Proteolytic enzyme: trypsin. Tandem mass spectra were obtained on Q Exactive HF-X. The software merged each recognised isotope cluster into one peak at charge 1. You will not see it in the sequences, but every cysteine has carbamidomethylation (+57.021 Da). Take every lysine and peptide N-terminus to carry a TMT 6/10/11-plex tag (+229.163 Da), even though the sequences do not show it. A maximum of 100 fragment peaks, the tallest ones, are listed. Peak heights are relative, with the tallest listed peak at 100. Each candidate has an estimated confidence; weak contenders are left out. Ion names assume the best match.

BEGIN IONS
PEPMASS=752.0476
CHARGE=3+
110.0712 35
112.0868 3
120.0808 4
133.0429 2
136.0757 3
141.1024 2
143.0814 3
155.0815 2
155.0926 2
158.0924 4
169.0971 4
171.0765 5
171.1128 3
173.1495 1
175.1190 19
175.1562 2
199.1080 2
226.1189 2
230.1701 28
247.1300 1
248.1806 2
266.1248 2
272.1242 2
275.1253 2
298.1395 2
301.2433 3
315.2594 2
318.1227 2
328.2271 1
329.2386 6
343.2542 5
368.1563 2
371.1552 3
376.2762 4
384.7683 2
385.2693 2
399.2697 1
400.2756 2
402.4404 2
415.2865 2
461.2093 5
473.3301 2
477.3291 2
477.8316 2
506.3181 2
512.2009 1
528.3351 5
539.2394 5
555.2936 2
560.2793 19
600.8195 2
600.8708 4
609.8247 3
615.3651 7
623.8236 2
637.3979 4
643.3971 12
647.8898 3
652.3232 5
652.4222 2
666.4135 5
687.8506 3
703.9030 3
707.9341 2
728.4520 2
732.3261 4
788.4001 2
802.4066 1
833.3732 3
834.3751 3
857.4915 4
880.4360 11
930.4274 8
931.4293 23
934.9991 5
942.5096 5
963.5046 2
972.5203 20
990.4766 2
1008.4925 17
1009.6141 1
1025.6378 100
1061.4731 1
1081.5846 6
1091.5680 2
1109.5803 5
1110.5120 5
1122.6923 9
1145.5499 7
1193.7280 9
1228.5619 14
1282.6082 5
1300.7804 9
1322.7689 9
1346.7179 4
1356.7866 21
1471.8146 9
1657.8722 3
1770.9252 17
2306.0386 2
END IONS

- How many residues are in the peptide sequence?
  The peptide is 17 residues long.

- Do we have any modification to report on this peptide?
  Negative.

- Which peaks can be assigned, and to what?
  {"immonium H": 110.0712, "immonium R-NH3": 112.0868, "immonium F": 120.0808, "immonium C(cam)": 133.0429, "y1-NH3": 158.0924, "y1": 175.1190, "whole tag": 230.1701, "a1": 301.2433, "y2-NH3": 318.1227, "b1": 329.2386, "b2": 400.2756, "b3": 528.3351, "y4": 539.2394, "b8++": 555.2936, "b4": 615.3651, "b9++": 623.8236, "y5": 652.3232, "b10++": 687.8506, "b5": 728.4520, "b6": 857.4915, "y7": 880.4360, "b7": 972.5203, "y8-H2O": 990.4766, "y8": 1008.4925, "a8": 1081.5846, "b8-H2O": 1091.5680, "b8": 1109.5803, "y9": 1145.5499, "y10": 1282.6082}

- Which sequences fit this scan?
  VAQSIEDHHQEVIGFCR, 0.99

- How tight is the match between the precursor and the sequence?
  By calculation the m/z is 752.0461, which means an error of +2.1 ppm.

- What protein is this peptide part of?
  Constitutive coactivator of PPAR-gamma-like protein 1 (FAM120A, Q9NZB2), residues 159 to 175.

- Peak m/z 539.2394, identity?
  m/z 539.2394 is identified as y4, representing the last 4 residues (GFCR), charge 1+.

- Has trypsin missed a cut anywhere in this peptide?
  No missed cleavages.